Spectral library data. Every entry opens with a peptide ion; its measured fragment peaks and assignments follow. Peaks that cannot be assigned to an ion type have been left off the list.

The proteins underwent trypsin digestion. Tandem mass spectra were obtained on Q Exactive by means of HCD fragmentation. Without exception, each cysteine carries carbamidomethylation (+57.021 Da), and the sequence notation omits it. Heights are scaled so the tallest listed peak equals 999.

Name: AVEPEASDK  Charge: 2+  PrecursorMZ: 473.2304
102.055 Th / 123 [imm(E)]
129.102 Th / 205 [y1-H2O]
143.118 Th / 999 [a2]
147.113 Th / 145 [y1]
171.113 Th / 622 [b2]
209.091 Th / 122 [int EP-H2O]
227.103 Th / 81 [int EP]
323.657 Th / 88 [y6 2+]
349.172 Th / 145 [y3]
420.209 Th / 250 [y4]
549.258 Th / 71 [y5]
646.306 Th / 750 [y6]
757.337 Th / 295 [y7-H2O]
Certainty: near certain, 99%

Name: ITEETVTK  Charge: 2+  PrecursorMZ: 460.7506
102.055 Th / 50 [imm(E)]
129.102 Th / 81 [y1-H2O]
130.086 Th / 37 [y1-NH3]
147.113 Th / 69 [y1]
173.128 Th / 23 [int TV-CO]
187.144 Th / 404 [a2]
197.129 Th / 78 [b2-H2O]
201.123 Th / 42 [int TV]
203.103 Th / 52 [int TE-CO]
213.087 Th / 38 [int TE-H2O]
215.139 Th / 144 [b2]
230.151 Th / 57 [y2-H2O]
231.098 Th / 91 [int TE]
241.083 Th / 42 [int EE-H2O]
248.160 Th / 291 [y2]
259.093 Th / 39 [int EE]
302.174 Th / 28 [int TVT]
342.129 Th / 95 [int TEE-H2O]
347.230 Th / 111 [y3]
360.142 Th / 138 [int TEE]
448.277 Th / 183 [y4]
559.314 Th / 50 [y5-H2O]
577.318 Th / 213 [y5]
688.349 Th / 105 [y6-H2O]
706.362 Th / 555 [y6]
789.398 Th / 75 [y7-H2O]
807.410 Th / 999 [y7]
Certainty: near certain, 99%

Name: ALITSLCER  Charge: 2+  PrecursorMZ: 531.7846
133.045 Th / 35 [imm(C(cam))]
157.134 Th / 437 [a2]
173.128 Th / 59 [int SL-CO]
175.120 Th / 154 [y1]
185.128 Th / 310 [b2]
187.144 Th / 135 [int IT-CO]
197.129 Th / 44 [int IT-H2O]
199.181 Th / 114 [int LI-CO]
201.123 Th / 85 [int SL]
215.139 Th / 117 [int IT]
227.176 Th / 61 [int LI]
298.213 Th / 52 [b3]
304.165 Th / 34 [y2]
447.167 Th / 51 [y3-NH3]
464.193 Th / 78 [y3]
577.277 Th / 126 [y4]
664.310 Th / 436 [y5]
765.357 Th / 999 [y6]
860.429 Th / 58 [y7-H2O]
878.438 Th / 449 [y7]
Certainty: near certain, 99%

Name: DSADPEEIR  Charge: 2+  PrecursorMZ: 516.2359
159.077 Th / 47 [int SA]
175.072 Th / 266 [a2]
175.119 Th / 89 [y1]
185.055 Th / 217 [b2-H2O]
203.066 Th / 156 [b2]
256.092 Th / 165 [b3-H2O]
274.104 Th / 42 [b3]
288.203 Th / 130 [y2]
322.175 Th / 189 [y5 2+]
389.128 Th / 40 [b4]
417.247 Th / 60 [y3]
546.284 Th / 39 [y4]
643.341 Th / 999 [y5]
758.364 Th / 134 [y6]
829.401 Th / 113 [y7]
Certainty: near certain, 99%

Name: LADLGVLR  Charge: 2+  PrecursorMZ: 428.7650
129.102 Th / 293 [int GV-CO]
157.097 Th / 40 [int GV]
157.133 Th / 534 [a2]
175.119 Th / 261 [y1]
185.129 Th / 310 [b2]
271.178 Th / 123 [y2-NH3]
286.139 Th / 65 [int DLG]
288.203 Th / 62 [y2]
300.155 Th / 307 [b3]
387.271 Th / 31 [y3]
413.242 Th / 28 [b4]
444.293 Th / 544 [y4]
557.377 Th / 603 [y5]
655.378 Th / 49 [y6-NH3]
672.404 Th / 999 [y6]
743.442 Th / 559 [y7]
Certainty: near certain, 99%